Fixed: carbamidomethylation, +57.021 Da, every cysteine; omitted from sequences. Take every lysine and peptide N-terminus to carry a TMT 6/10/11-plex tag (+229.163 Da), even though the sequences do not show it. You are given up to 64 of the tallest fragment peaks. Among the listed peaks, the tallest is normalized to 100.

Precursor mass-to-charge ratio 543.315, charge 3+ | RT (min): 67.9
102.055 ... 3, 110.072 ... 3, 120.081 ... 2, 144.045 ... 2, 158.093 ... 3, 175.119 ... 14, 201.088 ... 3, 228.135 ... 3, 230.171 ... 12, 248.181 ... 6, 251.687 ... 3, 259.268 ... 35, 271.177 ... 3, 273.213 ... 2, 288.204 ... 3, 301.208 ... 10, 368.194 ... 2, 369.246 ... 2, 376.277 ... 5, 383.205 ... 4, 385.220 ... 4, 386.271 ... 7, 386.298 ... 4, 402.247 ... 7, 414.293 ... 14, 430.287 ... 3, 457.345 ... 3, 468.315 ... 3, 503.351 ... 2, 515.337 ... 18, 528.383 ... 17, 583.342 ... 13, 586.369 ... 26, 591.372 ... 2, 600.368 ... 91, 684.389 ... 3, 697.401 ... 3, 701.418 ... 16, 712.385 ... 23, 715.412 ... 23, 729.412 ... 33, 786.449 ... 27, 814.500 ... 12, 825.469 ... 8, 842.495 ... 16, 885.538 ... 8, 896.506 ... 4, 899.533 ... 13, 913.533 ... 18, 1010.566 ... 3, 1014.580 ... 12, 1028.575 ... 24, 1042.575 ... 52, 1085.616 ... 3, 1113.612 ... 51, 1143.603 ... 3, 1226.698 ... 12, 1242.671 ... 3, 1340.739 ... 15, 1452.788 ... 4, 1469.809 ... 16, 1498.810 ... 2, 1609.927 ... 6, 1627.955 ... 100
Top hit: RVDELAEALNLR, 99%
Modified residues: only the fixed ones | Calculated mass: 1626.9256 Da | Bonds covered: 11 of 11 | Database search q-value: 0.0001 | Source protein: DEAD-box ATP-dependent RNA helicase CshA (cshA, P96614) | Protein's organism: Bacillus subtilis | Precursor neutral mass: 1626.923 Da | Order not fixed by the main ion series: none
Fragment ions: [(175.119, "y_1 +R"), (288.204, "y_2 +L"), (402.247, "y_3 +N"), (586.369, "y_5 +AL"), (715.412, "y_6 +E"), (786.449, "y_7 +A"), (899.533, "y_8 +L"), (1028.575, "y_9 +E"), (1143.603, "y_10 +D"), (1242.671, "y_11 +V"), (386.271, "b_1 +R"), (600.368, "b_3 +VD"), (729.412, "b_4 +E"), (842.495, "b_5 +L"), (913.533, "b_6 +A"), (1042.575, "b_7 +E"), (1113.612, "b_8 +A"), (1226.698, "b_9 +L"), (1340.739, "b_10 +N"), (158.093, "y_1-NH3"), (271.177, "y_2-NH3"), (385.220, "y_3-NH3"), (697.401, "y_6-H2O"), (1010.566, "y_9-H2O"), (468.315, "b_2-NH3"), (583.342, "b_3-NH3"), (712.385, "b_4-NH3"), (825.469, "b_5-NH3"), (896.506, "b_6-NH3"), (457.345, "a_2"), (701.418, "a_4"), (814.500, "a_5"), (885.538, "a_6"), (1014.580, "a_7"), (1085.616, "a_8"), (201.088, "int. AE"), (228.135, "int. LN"), (102.055, "immonium E"), (230.171, "cleaved tag")]

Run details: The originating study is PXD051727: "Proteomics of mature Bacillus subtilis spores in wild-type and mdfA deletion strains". Sample: Bacillus subtilis PY79. Sample conditions: strain: PY79; material: mature spores; extract: high pH reversed-phase peptide fraction; fraction: 6. Proteolysis was carried out with trypsin. For these measurements the instrument was Orbitrap Fusion.